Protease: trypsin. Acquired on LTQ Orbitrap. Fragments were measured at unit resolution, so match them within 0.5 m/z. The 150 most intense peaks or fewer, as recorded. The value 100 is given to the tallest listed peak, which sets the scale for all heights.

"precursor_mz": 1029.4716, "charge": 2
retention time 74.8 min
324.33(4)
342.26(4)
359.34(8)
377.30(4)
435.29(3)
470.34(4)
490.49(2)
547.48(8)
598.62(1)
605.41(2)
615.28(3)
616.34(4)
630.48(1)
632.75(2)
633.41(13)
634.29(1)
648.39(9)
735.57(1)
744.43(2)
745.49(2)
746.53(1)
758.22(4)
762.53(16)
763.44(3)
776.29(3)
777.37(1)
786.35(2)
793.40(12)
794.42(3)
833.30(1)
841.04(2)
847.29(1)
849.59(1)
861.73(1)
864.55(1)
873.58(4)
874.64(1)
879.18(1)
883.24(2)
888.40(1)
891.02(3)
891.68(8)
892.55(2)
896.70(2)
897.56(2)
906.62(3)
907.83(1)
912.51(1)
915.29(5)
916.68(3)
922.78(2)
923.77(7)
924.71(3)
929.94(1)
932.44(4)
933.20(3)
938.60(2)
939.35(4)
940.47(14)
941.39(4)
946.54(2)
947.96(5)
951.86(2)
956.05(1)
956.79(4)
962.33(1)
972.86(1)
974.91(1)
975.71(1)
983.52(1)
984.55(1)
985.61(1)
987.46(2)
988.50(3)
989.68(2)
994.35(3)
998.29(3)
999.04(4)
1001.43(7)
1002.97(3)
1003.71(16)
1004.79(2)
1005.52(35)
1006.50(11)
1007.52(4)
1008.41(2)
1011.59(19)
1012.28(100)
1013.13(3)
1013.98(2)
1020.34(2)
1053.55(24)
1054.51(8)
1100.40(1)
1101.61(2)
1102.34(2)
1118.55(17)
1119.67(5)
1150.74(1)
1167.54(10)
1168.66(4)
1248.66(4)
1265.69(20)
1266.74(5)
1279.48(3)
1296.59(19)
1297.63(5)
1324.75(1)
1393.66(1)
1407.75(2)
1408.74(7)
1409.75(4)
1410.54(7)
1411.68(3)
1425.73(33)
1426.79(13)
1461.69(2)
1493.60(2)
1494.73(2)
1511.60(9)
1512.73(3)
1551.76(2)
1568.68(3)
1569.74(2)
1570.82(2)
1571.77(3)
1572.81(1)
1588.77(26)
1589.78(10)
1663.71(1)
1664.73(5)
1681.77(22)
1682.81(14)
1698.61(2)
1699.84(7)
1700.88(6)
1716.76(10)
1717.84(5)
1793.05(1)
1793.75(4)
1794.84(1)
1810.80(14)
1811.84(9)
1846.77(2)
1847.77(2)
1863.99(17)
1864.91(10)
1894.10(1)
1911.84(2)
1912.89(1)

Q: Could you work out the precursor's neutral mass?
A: Neutral mass = 2 × (m/z − 1.00728) = 2056.929 Da.

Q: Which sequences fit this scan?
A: GHFQYC[Carbamidomethyl]FLNENTGIETK
Confidence: confident, 99%

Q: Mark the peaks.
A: b3-H2O 324.33 | b3 342.26 | y3 377.30 | b4 470.34 | y5 547.48 | b5-H2O 615.28 | b5-NH3 616.34 | b5 or y11(2+) 633.41 | y6 648.39 | y7-H2O 744.43 | y7-NH3 745.49 | y7-NH3 iso1 746.53 | y7 762.53 | y7 iso1 763.44 | b6-NH3 776.29 | b6-NH3 iso1 777.37 | b6 793.40 | b6 iso1 794.42 | y8 891.68 | y8 iso1 892.55 | y15(2+) 932.44 | b7 940.47 | b7 iso1 941.39 | y9-H2O 987.46 | y9-NH3 988.50 | y9-NH3 iso1 989.68 | y9 1005.52 | y9 iso1 1006.50 | b8 1053.55 | b8 iso1 1054.51 | y10 1118.55 | y10 iso1 1119.67 | b9 1167.54 | b9 iso1 1168.66 | y11-NH3 1248.66 | y11 1265.69 | y11 iso1 1266.74 | b10-NH3 1279.48 | b10 1296.59 | b10 iso1 1297.63 | y12-H2O 1407.75 | y12-NH3 1408.74 | y12-NH3 iso1 1409.75 | b11 1410.54 | b11 iso1 1411.68 | y12 1425.73 | y12 iso1 1426.79 | b12-H2O 1493.60 | b12 1511.60 | b12 iso1 1512.73 | b13-NH3 1551.76 | b13 1568.68 | b13 iso1 1569.74 | y13-H2O 1570.82 | y13-NH3 1571.77 | y13-NH3 iso1 1572.81 | y13 1588.77 | y13 iso1 1589.78 | b14-NH3 1664.73 | b14 1681.77 | b14 iso1 1682.81 | y14-NH3 1699.84 | y14-NH3 iso1 1700.88 | y14 1716.76 | y14 iso1 1717.84 | b15-NH3 1793.75 | b15-NH3 iso1 1794.84 | b15 1810.80 | b15 iso1 1811.84 | y15 1863.99 | y15 iso1 1864.91 | b16 1911.84 | b16 iso1 1912.89

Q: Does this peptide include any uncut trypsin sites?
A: None present.

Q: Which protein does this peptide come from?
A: Endosomal protein P24B (EMP24, P32803), residues 94 to 110.

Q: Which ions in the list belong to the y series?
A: y3, y5, y6, y7, y8, y9, y10, y11, y12, y13, y14 and y15.

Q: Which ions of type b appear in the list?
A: b3, b4, b6, b7, b8, b9, b10, b11, b12, b13, b14, b15 and b16.